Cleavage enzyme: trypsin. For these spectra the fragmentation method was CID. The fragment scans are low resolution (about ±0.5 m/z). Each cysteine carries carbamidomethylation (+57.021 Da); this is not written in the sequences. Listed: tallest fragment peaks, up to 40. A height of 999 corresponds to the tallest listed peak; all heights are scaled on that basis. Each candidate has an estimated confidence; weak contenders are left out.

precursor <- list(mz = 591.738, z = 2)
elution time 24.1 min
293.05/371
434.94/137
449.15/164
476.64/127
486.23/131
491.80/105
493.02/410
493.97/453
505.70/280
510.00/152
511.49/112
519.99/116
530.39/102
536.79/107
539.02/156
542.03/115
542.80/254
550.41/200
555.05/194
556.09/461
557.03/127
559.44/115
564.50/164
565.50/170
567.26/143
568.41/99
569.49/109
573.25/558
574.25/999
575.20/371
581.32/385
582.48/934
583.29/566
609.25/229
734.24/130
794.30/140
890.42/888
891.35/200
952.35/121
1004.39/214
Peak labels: 293.05: y2 +NC, 449.15: y4 +GV, 609.25: y5 +C, 794.30: y7 +GQ, 574.25: b6, 734.24: b7 +C, 890.42: b9 +GV, 1004.39: b10 +N, 582.48: p-H2O++, 575.20: b6 13C, 891.35: b9 13C
Candidate peptides:
  AVAM(ox)GQCGVNC, 0.99
PTMs: oxidation on M4
Elemental formula: C44H75N15O17S3
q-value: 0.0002
Neutral mass: 1181.461 Da
Stretches of unproven order: A1-M4, G5-Q6, G8-V9